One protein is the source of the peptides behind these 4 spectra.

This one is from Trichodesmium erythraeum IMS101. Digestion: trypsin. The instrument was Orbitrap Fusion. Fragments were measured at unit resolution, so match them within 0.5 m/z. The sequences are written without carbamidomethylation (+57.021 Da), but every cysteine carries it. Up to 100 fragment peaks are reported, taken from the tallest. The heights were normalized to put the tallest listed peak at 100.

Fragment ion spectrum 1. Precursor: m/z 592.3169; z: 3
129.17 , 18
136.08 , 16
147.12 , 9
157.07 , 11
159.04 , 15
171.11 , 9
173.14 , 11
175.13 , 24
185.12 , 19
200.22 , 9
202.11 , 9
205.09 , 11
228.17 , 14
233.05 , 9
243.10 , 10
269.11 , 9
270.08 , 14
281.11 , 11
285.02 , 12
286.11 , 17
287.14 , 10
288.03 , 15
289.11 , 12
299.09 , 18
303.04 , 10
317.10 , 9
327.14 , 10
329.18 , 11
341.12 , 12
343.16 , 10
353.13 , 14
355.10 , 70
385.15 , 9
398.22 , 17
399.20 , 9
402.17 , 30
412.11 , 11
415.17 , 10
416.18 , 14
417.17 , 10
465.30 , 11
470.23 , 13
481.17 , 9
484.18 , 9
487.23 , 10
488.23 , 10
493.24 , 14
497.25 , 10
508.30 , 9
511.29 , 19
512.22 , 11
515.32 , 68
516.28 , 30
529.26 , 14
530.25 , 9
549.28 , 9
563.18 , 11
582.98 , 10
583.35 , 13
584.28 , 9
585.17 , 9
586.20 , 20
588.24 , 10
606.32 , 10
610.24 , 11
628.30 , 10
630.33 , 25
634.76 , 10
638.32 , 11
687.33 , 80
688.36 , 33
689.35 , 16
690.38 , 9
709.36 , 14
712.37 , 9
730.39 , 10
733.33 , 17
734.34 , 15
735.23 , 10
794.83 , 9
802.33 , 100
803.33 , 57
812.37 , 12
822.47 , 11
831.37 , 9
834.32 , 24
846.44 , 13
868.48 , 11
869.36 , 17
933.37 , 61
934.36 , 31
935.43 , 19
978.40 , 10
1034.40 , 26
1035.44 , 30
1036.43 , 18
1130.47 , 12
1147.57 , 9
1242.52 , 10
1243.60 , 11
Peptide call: VSTGAVLLTMDGDLVQR
Confidence: 99%
Annotated peaks: 175.13 [y1]; 303.04 [y2]; 402.17 [y3]; 515.32 [y4]; 630.33 [y5]; 687.33 [y6]; 802.33 [y7]; 933.37 [y8]; 1034.40 [y9]; 1147.57 [y10]; 794.83 [y15++]; 288.03 [b3]; 416.18 [b5]; 628.30 [b7]; 157.07 [y1-H2O]; 286.11 [y2-NH3]; 385.15 [y3-NH3]; 270.08 [b3-H2O]; 327.14 [b4-H2O]; 159.04 [a2]; 317.10 [a4]; 487.23 [b10++ or a6]; 497.25 [b6-H2O or y4-H2O]; 516.28 [y4 isotope]; 688.36 [y6 isotope]; 803.33 [y7 isotope]; 934.36 [y8 isotope]

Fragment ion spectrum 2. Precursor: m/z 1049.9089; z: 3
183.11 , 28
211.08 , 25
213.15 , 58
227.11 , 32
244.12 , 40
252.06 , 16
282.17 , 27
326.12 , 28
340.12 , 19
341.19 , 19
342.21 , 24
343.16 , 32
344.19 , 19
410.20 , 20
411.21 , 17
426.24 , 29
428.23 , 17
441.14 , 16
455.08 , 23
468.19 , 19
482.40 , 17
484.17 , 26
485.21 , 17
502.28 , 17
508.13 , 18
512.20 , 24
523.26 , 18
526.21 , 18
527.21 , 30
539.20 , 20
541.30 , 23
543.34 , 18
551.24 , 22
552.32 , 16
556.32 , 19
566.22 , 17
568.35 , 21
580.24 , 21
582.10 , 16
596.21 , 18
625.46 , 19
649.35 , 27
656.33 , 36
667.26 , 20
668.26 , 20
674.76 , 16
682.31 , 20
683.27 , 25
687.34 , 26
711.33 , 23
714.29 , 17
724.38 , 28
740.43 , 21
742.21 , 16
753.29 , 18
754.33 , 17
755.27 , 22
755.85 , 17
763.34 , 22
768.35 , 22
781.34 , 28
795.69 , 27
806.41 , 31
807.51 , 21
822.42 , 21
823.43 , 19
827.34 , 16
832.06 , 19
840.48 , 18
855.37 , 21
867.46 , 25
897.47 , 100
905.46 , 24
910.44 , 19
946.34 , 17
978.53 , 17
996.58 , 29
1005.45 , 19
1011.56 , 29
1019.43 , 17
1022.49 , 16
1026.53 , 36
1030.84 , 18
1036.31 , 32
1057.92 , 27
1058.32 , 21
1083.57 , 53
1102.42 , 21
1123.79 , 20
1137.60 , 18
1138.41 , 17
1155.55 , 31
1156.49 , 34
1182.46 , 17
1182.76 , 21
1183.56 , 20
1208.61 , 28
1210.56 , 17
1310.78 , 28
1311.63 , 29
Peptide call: ETIPIAQGSILMVQNNQQVSAGIVLAEVPK
Confidence: 99%
Annotated peaks: 244.12 [y2]; 343.16 [y3]; 543.34 [y5]; 656.33 [y6]; 996.58 [y10]; 1083.57 [y11]; 1182.76 [y12]; 1310.78 [y13]; 441.14 [b4]; 753.29 [b7]; 897.47 [b9]; 855.37 [b16++]; 227.11 [y2-NH3]; 978.53 [y10-H2O]; 326.12 [b3-H2O or y3-NH3]; 1311.63 [y13 isotope]

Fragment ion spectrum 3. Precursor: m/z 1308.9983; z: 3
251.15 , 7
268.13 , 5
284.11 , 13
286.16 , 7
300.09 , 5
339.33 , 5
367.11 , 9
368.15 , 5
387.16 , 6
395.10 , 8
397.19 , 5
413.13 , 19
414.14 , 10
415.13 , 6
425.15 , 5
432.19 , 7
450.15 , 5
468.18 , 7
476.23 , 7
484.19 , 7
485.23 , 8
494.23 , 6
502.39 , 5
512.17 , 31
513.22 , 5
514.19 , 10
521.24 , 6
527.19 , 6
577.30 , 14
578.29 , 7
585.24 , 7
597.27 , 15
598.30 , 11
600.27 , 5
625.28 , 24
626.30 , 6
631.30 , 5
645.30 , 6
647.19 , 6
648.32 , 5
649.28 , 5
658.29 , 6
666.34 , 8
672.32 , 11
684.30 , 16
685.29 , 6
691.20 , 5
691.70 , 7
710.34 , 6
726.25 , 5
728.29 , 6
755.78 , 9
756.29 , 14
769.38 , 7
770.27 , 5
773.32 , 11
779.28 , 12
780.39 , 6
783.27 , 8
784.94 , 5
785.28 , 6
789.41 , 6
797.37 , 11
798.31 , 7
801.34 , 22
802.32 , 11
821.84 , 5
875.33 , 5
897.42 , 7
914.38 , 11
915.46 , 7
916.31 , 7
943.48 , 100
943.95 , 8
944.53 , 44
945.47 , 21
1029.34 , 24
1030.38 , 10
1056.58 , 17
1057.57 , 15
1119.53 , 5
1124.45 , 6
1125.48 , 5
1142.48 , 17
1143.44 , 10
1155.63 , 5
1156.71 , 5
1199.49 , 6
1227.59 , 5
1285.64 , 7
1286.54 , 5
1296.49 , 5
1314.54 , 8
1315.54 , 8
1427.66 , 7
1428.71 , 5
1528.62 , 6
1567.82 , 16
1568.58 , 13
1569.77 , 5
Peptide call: LHSGNYEIDLGDLTLMDGQIATPGEEVIPGLVTSELK
Confidence: 99%
Annotated peaks: 476.23 [y4]; 577.30 [y5]; 789.41 [y7]; 943.48 [y9]; 1056.58 [y10]; 1155.63 [y11]; 1567.82 [y15]; 251.15 [b2]; 672.32 [b6]; 801.34 [b7]; 914.38 [b8]; 1029.34 [b9]; 1142.48 [b10]; 1199.49 [b11]; 600.27 [b11++]; 1314.54 [b12]; 1427.66 [b13]; 1528.62 [b14]; 783.27 [b7-H2O]; 1124.45 [b10-H2O]; 367.11 [a4]; 773.32 [a7]; 802.32 [b7 isotope]; 915.46 [b8 isotope]; 1030.38 [b9 isotope]; 1143.44 [b10 isotope]; 1315.54 [b12 isotope]; 1428.71 [b13 isotope]

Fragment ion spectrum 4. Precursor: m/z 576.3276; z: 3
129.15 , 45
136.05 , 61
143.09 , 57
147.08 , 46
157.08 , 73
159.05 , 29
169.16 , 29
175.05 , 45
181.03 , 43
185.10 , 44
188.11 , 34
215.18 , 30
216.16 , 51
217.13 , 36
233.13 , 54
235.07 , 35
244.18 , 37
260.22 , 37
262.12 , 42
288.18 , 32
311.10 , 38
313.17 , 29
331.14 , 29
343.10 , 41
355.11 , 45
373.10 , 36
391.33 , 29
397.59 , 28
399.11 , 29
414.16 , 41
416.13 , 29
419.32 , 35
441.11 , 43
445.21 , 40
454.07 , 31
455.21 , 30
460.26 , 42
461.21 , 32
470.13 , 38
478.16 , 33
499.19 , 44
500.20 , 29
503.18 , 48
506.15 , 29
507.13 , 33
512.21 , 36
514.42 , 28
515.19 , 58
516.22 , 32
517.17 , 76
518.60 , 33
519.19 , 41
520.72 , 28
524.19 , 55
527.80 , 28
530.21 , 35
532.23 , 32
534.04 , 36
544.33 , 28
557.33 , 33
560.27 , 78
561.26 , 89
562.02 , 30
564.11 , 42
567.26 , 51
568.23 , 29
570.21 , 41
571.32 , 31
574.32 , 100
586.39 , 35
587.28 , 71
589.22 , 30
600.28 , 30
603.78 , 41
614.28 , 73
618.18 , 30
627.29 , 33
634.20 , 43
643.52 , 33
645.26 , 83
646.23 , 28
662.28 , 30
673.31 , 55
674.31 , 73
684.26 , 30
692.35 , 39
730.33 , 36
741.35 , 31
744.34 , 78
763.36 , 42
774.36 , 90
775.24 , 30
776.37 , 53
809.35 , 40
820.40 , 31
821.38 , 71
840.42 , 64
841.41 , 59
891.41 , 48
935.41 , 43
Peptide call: LLVKDGDVIEAGGVVSR
Confidence: 99%
Annotated peaks: 175.05 [y1]; 262.12 [y2]; 460.26 [y4]; 517.17 [y5]; 574.32 [y6]; 645.26 [y7]; 774.36 [y8]; 741.35 [b7]; 840.42 [b8]; 157.08 [y1-H2O]; 646.23 [y7 isotope]; 775.24 [y8 isotope]

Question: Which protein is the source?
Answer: DNA-directed RNA polymerase subunit beta' (rpoC2, Q110H3).

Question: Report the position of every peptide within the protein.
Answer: ETIPIAQGSILMVQNNQQVSAGIVLAEVPK (401-430), LHSGNYEIDLGDLTLMDGQIATPGEEVIPGLVTSELK (733-769), LLVKDGDVIEAGGVVSR (893-909), VSTGAVLLTMDGDLVQR (1003-1019).

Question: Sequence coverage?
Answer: 101/1415 residues (7%).